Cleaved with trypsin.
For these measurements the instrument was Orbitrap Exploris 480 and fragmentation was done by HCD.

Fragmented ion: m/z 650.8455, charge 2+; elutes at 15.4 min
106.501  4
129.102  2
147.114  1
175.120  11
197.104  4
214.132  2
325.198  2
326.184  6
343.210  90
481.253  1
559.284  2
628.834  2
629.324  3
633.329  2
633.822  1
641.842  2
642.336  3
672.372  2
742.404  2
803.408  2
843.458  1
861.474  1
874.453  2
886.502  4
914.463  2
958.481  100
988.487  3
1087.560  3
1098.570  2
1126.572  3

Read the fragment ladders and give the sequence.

For the precursor at m/z 650.8455 in charge state 2+, the neutral mass is 1299.676 Da.

y ladder, read from the C-terminal end, beginning with water plus a proton (19.018):
y1 175.120: +156.102 = R
y3 343.210: +168.090 = maybe A + P; order not shown
y5 559.284: +216.074 = maybe C + L/I, or D + T, or E + S; order not shown
y6 672.372: +113.088 = L/I
y7 803.408: +131.036 = M
y8 874.453: +71.045 = A
y9 988.487: +114.034 = N
y10 1087.560: +99.073 = V
End of the y ladder to MH+: 213.12 = maybe G + R, or N + V; order not shown

Take a proton (1.007) as the start and read the b series from the N-terminus:
b2 214.132: +213.125 = maybe G + R, or N + V; order not shown
b? 629.324: +415.192 = a gap (residues unknown)
b? 742.404: +113.080 = L/I
b? 843.458: +101.054 = T
b? 958.481: +115.023 = D
b? 1126.572: +168.091 = maybe A + P; order not shown
Remainder from the last b ion to MH+ minus water: 156.10 = R

Result: <gap 213.125>VNAMLTD<gap 168.091>R, incomplete where a mass is shown. Each L may be isoleucine.

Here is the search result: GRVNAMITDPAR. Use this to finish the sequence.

The gap of 213.125 is GR, calculated 213.123.
The gap of 168.091 is PA, calculated 168.090.
Whole peptide: calculated 1299.672 Da, measured 1299.676.

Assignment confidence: 0.99
Identified fragments:
175.120 y1
197.104 b2-NH3
214.132 b2
325.198 y3-H2O
326.184 y3-NH3
343.210 y3
481.253 b5-NH3
559.284 y5
629.324 b6
641.842 precursor-H2O^2
642.336 precursor-NH3^2
672.372 y6
742.404 b7
803.408 y7
843.458 b8
874.453 y8
958.481 b9
988.487 y9
1087.560 y10
1098.570 a11
1126.572 b11